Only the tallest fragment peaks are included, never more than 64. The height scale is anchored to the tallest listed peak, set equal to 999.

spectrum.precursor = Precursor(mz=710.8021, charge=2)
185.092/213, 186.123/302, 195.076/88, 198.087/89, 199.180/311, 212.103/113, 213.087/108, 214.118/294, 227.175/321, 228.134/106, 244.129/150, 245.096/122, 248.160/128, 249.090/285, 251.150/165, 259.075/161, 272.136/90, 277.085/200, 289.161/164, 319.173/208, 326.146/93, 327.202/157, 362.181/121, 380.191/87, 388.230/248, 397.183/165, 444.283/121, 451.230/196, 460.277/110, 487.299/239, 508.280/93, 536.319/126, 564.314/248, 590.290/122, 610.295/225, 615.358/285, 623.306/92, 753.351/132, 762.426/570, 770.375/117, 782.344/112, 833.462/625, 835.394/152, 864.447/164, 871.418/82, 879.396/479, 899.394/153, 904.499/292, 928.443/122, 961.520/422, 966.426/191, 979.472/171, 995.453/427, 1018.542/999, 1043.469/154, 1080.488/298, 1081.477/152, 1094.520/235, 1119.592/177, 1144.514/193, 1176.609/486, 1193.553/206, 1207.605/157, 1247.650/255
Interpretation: M[Oxidation]ETDGTFDM[Oxidation]ITK
Assignment confidence: 0.90
Close rivals: none found
Modified residues: oxidation on M1 and oxidation on M9
Chemical formula: C58H93N13O24S2
Theoretical neutral mass: 1419.5898 Da
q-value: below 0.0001
Source protein: Small ribosomal subunit protein uS2 (rpsB, Q8KBK6)
Position in protein: 121-132
Observed mass: 1419.590 Da
Peaks accounted for:
* 248.160 = y2
* 508.280 = y4
* 623.306 = y5
* 770.375 = y6
* 871.418 = y7
* 928.443 = y8
* 1043.469 = y9
* 1144.514 = y10
* 277.085 = b2
* 444.283 = y4-CH4SO
* 753.351 = y6-NH3
* 864.447 = y8-CH4SO
* 979.472 = y9-CH4SO
* 213.087 = b2-CH4SO
* 259.075 = b2-H2O
* 249.090 = a2
Further peaks fit a co-eluting peptide: TAAGTGGAAFQVVNR/2 at m/z 710.37, with b3 244.129, y2 289.161, y3 388.230, y4 487.299, y5 615.358, y6 762.426, y7 833.462, y8 904.499, y9 961.520, y10 1018.542, y11 1119.592, y12 1176.609, y13 1247.650

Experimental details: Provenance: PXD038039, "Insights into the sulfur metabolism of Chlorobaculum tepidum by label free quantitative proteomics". The specimen is from Chlorobaculum tepidum TLS. Conditions of this sample: material: whole cell lysate; time: 20 hours post incubation. Digestion enzyme: trypsin. Frag. method: HCD.